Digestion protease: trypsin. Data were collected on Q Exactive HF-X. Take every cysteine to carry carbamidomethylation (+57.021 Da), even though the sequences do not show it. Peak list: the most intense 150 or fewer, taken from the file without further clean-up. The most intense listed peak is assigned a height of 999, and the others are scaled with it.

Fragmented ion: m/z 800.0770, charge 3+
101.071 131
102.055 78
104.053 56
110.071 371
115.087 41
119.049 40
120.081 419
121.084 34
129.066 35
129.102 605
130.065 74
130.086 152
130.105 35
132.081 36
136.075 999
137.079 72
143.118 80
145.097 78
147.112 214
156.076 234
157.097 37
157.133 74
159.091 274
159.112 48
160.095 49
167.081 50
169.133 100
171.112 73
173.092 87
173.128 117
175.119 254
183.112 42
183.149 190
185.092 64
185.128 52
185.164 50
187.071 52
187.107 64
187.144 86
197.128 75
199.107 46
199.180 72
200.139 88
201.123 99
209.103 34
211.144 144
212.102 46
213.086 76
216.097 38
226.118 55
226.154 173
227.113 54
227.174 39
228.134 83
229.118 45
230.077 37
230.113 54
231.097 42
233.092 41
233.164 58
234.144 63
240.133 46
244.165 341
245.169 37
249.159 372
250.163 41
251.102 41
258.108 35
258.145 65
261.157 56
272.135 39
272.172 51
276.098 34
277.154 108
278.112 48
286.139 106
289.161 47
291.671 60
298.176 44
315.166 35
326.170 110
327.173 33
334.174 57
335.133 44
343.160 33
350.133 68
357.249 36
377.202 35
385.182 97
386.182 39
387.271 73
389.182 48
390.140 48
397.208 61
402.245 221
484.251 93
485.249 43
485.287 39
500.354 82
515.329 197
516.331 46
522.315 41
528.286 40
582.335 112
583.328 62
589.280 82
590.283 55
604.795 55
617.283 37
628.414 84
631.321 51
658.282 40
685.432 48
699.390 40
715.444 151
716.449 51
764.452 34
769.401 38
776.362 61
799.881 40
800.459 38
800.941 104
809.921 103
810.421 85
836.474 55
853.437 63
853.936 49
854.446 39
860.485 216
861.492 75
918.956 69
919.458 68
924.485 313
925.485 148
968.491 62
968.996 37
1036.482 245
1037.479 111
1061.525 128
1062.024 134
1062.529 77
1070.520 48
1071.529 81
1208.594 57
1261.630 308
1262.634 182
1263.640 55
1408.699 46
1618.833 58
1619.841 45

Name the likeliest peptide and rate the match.
LYGEVMSPLFPKPYPNNFER 0.90

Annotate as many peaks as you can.
102.055 -> imm(E); 104.053 -> imm(M); 120.081 -> imm(F); 121.084 -> imm(F) 13C; 136.075 -> imm(Y); 137.079 -> imm(Y) 13C; 175.119 -> y1; 226.118 -> y3++; 249.159 -> a2; 250.163 -> a2 13C; 277.154 -> b2; 286.139 -> internal GEV; 298.176 -> internal SPL; 334.174 -> b3; 350.133 -> internal YGE; 631.321 -> y10++; 776.362 -> y6; 809.921 -> y13++; 810.421 -> y13++ 13C; 853.437 -> y14++; 853.936 -> y14++ 13C; 918.956 -> y15++; 919.458 -> y15++ 13C; 968.491 -> y16++; 968.996 -> y16++ 13C; 1036.482 -> y8; 1037.479 -> y8 13C; 1061.525 -> y18++; 1062.024 -> y18++ 13C; 1062.529 -> y18++ 13C2; 1261.630 -> y10; 1262.634 -> y10 13C; 1263.640 -> y10 13C2; 1408.699 -> y11; 1618.833 -> y13; 1619.841 -> y13 13C

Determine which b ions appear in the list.
b2 and b3.

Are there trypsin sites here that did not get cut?
None present.